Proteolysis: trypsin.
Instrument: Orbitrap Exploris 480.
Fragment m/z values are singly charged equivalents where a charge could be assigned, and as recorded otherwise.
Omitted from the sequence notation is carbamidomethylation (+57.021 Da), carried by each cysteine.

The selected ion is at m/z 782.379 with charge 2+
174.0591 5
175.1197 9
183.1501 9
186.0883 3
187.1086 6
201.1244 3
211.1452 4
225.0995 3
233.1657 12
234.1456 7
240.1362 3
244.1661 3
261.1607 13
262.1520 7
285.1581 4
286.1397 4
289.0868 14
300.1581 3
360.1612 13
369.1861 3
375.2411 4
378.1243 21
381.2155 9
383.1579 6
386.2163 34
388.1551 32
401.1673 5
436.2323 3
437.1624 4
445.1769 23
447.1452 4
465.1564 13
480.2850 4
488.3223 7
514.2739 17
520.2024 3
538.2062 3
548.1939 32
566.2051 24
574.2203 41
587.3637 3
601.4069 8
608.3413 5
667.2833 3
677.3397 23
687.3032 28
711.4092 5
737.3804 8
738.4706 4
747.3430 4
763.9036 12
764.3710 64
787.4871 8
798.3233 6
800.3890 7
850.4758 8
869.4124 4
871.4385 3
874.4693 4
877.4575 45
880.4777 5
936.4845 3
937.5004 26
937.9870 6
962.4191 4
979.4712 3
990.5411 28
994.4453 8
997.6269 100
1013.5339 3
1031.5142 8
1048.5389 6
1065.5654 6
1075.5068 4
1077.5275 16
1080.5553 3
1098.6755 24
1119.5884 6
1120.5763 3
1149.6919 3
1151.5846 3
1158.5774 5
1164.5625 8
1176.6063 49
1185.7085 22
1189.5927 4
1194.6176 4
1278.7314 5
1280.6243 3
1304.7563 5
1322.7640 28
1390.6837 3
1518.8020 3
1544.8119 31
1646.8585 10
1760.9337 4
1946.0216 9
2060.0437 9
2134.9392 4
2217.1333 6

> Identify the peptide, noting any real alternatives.
[Acetyl]-MDVGELLSYQPNR 99%

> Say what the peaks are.
174.0591 = b1 | 175.1197 = y1 | 286.1397 = int(VGE) | 289.0868 = b2 | 300.1581 = int(GEL) | 360.1612 = a3 | 369.1861 = y3-17 | 386.2163 = y3 | 388.1551 = b3 | 401.1673 = int(DVGE) | 445.1769 = b4 | 514.2739 = y4 | 574.2203 = b5 | 677.3397 = y5 | 687.3032 = b6 | 747.3430 = y6-17 | 764.3710 = y6 | 800.3890 = b7 | 869.4124 = b8-18 | 877.4575 = y7 | 990.5411 = y8 | 1119.5884 = y9 | 1176.6063 = y10

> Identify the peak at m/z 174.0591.
The peak at m/z 174.0591 belongs to b1, i.e. the first residue (M), charge 1+.